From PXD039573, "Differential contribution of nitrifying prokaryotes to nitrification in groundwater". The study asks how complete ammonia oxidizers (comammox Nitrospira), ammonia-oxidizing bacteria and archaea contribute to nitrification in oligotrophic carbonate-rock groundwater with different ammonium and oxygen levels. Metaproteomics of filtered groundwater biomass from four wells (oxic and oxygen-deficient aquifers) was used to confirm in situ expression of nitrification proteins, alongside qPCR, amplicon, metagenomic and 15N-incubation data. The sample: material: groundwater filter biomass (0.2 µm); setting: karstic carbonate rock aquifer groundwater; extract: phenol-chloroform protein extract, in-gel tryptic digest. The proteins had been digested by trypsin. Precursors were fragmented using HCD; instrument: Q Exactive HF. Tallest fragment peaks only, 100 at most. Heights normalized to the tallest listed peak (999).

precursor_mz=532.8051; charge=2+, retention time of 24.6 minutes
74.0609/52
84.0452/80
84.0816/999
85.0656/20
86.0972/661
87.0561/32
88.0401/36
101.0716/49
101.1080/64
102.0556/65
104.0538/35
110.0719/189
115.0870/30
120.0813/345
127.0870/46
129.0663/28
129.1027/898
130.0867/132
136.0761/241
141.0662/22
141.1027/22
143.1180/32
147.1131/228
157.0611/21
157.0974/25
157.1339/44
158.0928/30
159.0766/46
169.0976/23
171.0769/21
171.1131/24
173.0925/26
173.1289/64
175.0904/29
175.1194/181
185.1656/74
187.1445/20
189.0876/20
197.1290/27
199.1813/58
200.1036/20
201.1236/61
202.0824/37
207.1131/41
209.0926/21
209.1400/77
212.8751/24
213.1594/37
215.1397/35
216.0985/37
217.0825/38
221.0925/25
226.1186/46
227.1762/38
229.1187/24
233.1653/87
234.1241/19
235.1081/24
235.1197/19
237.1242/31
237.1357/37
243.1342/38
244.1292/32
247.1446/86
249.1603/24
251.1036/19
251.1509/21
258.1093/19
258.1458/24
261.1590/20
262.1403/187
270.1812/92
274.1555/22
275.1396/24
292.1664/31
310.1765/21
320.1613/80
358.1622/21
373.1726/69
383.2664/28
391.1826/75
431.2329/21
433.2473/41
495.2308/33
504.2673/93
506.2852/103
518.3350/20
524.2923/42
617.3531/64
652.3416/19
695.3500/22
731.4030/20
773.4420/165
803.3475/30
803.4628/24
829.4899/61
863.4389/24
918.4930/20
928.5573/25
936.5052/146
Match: KYGVLLEDK (firm, 99%)
Modified residues: none
Theoretical neutral mass: 1063.5914 Da
Backbone bonds with an ion: 7 of 8
Neutral mass: 1063.596 Da
Stretches of unproven order: G3-V4
Ion assignments:
mz,ion
84.0452,immonium E-H2O
84.0816,immonium K-NH3
86.0972,immonium L/I
88.0401,immonium D
101.1080,a1
102.0556,immonium E
129.1027,y1-H2O
130.0867,y1-NH3
136.0761,immonium Y
147.1131,y1
244.1292,y2-H2O
262.1403,y2
270.1812,GVL internal
274.1555,b2-H2O
275.1396,b2-NH3
292.1664,b2
320.1613,YGV internal
358.1622,LED internal
373.1726,y3-H2O
383.2664,GVLL internal
391.1826,y3
431.2329,b4-NH3
433.2473,YGVL internal
504.2673,y4
524.2923,precursor-NH3++
617.3531,y5
773.4420,y7
803.4628,b7
918.4930,b8
936.5052,y8